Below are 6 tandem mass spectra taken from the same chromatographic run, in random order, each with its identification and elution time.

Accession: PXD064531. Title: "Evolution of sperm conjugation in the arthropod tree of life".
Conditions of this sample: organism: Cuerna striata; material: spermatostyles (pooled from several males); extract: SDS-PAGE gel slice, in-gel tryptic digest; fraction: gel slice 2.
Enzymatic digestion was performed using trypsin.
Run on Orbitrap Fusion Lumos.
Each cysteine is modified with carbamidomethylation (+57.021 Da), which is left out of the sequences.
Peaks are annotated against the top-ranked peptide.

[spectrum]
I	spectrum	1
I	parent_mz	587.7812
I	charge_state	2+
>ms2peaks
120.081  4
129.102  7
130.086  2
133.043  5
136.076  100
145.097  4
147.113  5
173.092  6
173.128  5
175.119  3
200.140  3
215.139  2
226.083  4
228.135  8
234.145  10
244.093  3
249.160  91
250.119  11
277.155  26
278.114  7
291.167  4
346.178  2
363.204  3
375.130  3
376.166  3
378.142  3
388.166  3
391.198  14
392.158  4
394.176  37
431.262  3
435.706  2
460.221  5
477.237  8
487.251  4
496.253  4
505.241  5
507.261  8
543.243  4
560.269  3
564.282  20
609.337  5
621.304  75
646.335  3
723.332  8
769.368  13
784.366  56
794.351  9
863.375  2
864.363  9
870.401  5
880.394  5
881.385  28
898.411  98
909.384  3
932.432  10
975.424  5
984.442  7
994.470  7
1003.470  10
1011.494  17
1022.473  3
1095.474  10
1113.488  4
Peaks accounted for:
129.102	y1-H2O
130.086	y1-NH3
133.043	Imm-C(cam)
136.076	Imm-Y
147.113	y1
200.140	internal LN-CO
228.135	internal LN
234.145	y2
249.160	a2
250.119	internal NY-CO
277.155	b2
278.114	internal NY
363.204	a3
376.166	y3-H2O
388.166	internal GGLC
391.198	b3
392.158	internal NYGG
394.176	y3
507.261	y4
564.282	y5
621.304	y6
784.366	y7
880.394	y8-H2O
881.385	y8-NH3
898.411	y8
994.470	y9-NH3
1011.494	y9
Potential peptides:
1) YLNYGGLCSK (confidence 99%)
Likely also present: TAAYCLSAYR (2+), giving b2 173.092, y1 175.119, y4 496.253, y5 609.337, y6 769.368, y7 932.432, y8 1003.470
Elution time: 57.5 minutes

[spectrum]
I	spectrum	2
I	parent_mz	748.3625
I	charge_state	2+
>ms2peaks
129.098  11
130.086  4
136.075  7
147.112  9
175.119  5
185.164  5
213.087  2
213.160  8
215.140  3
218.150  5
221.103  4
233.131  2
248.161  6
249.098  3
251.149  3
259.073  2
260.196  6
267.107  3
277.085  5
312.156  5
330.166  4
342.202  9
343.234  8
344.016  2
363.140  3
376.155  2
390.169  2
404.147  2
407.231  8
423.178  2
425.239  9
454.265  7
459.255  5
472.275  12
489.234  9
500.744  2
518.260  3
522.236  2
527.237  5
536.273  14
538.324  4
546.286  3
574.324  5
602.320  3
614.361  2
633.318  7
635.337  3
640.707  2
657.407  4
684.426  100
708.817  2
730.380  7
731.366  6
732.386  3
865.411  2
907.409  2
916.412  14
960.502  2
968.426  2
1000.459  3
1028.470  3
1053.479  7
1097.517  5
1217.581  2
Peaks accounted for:
130.086	y1-NH3
136.075	Imm-Y
147.112	y1
215.140	b2
218.150	y2
312.156	b3-H2O
330.166	b3
425.239	b4-H2O
527.237	y9²⁺
865.411	b8
916.412	y8
1028.470	b9
1053.479	y9
1097.517	b10-H2O
Potential peptides:
1) LTDLHGNNYSYAK (confidence 99%)
Likely also present: GM[+15.9949]GGAM[+15.9949]DLVSSPNTK (2+), giving y2 248.161, y4 459.255, y5 546.286, y6 633.318, y7 732.386, y9 960.502
Elution time: 43.6 minutes

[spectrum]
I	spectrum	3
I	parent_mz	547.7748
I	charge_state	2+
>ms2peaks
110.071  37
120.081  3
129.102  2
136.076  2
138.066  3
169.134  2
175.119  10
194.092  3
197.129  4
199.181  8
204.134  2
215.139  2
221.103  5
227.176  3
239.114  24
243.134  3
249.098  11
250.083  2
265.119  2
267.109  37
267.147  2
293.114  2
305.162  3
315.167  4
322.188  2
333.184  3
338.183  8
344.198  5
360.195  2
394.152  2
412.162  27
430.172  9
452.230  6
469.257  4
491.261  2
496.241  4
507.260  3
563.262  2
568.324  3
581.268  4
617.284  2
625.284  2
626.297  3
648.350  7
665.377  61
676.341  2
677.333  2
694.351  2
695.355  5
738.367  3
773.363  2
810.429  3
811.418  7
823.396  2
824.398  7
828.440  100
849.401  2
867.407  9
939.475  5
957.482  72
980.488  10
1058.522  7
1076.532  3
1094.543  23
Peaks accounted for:
110.071	Imm-H
120.081	Imm-F
136.076	Imm-Y
169.134	internal PV-CO
175.119	y1
197.129	internal PV
239.114	a2
249.098	b2-H2O
265.119	internal EY-CO
267.109	b2
293.114	internal EY
305.162	y2-NH3
322.188	y2
344.198	internal PVF
360.195	internal YPV
412.162	b3-H2O
430.172	b3
452.230	y3-NH3
469.257	y3
507.260	internal YPVF
568.324	y4
626.297	b5
648.350	y5-NH3
665.377	y5
773.363	b6
811.418	y6-NH3
828.440	y6
939.475	y7-H2O
957.482	y7
1094.543	precursor
Potential peptides:
1) HEYPVFFR (confidence 99%)
Elution time: 65.9 minutes

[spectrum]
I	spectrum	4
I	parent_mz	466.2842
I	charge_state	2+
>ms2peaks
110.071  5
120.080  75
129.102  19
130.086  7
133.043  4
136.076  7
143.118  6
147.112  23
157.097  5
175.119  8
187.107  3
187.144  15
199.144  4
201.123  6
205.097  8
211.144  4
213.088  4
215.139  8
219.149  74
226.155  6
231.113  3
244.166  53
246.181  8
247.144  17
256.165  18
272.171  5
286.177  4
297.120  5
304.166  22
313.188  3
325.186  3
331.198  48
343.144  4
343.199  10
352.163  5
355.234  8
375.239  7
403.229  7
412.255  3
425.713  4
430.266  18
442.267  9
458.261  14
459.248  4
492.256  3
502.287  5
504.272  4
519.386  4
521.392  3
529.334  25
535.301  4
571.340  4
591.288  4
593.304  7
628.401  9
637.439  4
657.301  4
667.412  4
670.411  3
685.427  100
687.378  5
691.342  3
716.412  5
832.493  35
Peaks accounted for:
120.080	Imm-F
129.102	y1-H2O
130.086	y1-NH3
147.112	y1
157.097	internal GV
187.107	internal VS
199.144	internal VV
205.097	internal FG
219.149	a2
226.155	y2-H2O
244.166	y2
247.144	b2
256.165	y5-H2O²⁺
286.177	internal VVS
304.166	b3
313.188	y3-H2O
331.198	y3
355.234	internal GVVV
412.255	y4-H2O
430.266	y4
529.334	y5
628.401	y6
667.412	y7-H2O
685.427	y7
832.493	y8
Potential peptides:
1) VFGVVVSPK (confidence 99%)
Elution time: 63.9 minutes

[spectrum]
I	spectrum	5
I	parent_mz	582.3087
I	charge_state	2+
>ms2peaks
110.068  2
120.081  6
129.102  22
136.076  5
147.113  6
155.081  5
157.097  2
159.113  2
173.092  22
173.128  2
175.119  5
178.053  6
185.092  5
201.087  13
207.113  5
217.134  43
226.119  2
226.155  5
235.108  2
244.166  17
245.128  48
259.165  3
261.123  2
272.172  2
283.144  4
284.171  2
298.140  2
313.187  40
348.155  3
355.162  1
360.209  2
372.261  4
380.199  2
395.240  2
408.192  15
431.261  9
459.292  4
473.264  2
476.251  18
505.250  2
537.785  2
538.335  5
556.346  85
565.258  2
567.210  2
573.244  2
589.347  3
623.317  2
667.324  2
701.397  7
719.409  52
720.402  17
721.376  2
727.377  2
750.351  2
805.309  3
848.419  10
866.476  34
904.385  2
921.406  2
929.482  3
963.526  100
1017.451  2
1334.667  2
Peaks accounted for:
120.081	Imm-F
129.102	y1-H2O
136.076	Imm-Y
147.113	y1
157.097	internal PS-CO
173.092	a2
185.092	internal PS
201.087	b2
217.134	internal PF-CO
226.155	y2-H2O
244.166	y2
245.128	internal PF
261.123	internal YP
298.140	b3
313.187	internal PSK
348.155	internal YPS
360.209	y6²⁺
372.261	y3
408.192	internal PFY
459.292	y4
473.264	y8-H2O²⁺
476.251	internal YPSK
537.785	y9-H2O²⁺
538.335	y5-H2O
556.346	y5
701.397	y6-H2O
719.409	y6
866.476	y7
963.526	y8
Potential peptides:
1) AEPFYPSKPK (confidence 99%)
Elution time: 40.6 minutes

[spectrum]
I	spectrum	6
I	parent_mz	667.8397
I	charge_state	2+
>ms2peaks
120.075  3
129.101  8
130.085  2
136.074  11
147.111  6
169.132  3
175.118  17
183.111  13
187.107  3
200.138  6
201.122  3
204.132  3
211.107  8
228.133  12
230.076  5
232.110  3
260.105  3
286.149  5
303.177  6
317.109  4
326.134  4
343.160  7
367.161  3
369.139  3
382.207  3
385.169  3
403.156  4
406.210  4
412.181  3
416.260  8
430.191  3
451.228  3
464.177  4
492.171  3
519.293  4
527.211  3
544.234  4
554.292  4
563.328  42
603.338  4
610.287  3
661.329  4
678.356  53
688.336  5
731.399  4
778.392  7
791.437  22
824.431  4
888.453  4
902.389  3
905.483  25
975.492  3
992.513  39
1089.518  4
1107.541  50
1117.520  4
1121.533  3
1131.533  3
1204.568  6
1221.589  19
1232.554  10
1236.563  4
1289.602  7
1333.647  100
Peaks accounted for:
175.118	y1
200.138	a2
211.107	b2-NH3
228.133	b2
230.076	internal ND
286.149	y2-NH3
303.177	y2
317.109	internal NDS
326.134	b3-NH3
343.160	b3
412.181	b4-H2O
416.260	y3
430.191	b4
527.211	b5-NH3
544.234	b5
563.328	y4
661.329	y5-NH3
678.356	y5
791.437	y6
888.453	y7-NH3
902.389	b8-NH3
905.483	y7
975.492	y8-NH3
992.513	y8
1107.541	y9
1221.589	y10
Potential peptides:
1) LNDSNIDFLQR (confidence 99%)
Likely also present: VDDDICVLCVK (2+), giving y1 147.111, y3 406.210, y4 519.293, y6 778.392, y9 1121.533, y10 1236.563
Elution time: 74.1 minutes